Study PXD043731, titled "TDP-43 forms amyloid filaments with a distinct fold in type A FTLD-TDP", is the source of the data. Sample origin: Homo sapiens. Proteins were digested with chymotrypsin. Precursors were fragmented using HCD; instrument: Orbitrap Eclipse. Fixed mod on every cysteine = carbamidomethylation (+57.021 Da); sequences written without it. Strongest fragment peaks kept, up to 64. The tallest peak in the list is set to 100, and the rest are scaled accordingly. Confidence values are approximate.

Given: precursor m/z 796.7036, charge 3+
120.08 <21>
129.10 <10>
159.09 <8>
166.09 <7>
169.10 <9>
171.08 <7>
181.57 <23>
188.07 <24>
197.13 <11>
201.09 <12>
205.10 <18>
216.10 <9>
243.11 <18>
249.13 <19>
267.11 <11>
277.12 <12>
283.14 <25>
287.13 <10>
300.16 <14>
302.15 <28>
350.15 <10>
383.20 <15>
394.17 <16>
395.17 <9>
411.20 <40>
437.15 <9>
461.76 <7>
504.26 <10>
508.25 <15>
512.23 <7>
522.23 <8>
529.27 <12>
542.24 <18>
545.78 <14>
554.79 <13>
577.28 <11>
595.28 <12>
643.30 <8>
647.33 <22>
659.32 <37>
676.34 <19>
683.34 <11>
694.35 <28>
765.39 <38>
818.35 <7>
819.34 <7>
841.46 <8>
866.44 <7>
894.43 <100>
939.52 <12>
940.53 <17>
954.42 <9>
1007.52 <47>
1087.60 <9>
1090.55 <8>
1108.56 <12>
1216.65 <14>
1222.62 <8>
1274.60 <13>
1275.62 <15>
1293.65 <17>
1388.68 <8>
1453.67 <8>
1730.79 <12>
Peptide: HEQLSVAEITNACFEPANQMV
Certainty: very high
Error: +0.2 ppm
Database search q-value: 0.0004
Neutral mass: 2387.089 Da
Cleavage: one end was not made by the enzyme
Residues the ladder does not order: H1-E2, F14-E15, P16-Q19, M20-V21
Explained peaks: 249.13: y2, 659.32: y6, 267.11: b2, 395.17: b3, 508.25: b4, 595.28: b5, 694.35: b6, 765.39: b7, 383.20: b7++, 894.43: b8, 1007.52: b9, 504.26: b9++, 1108.56: b10, 554.79: b10++, 1222.62: b11, 1293.65: b12, 647.33: b12++, 1453.67: b13, 577.28: b5-H2O, 676.34: b6-H2O, 1090.55: b10-H2O, 545.78: b10-H2O++, 1275.62: b12-H2O, 866.44: a8, 169.10: int(PA), 201.09: int(AE), 216.10: int(TN), 243.11: int(NQ), 277.12: int(FE), 283.14: int(PAN), 287.13: int(TNA), 411.20: int(PANQ), 437.15: int(CFE), 542.24: int(PANQM), 120.08: F immonium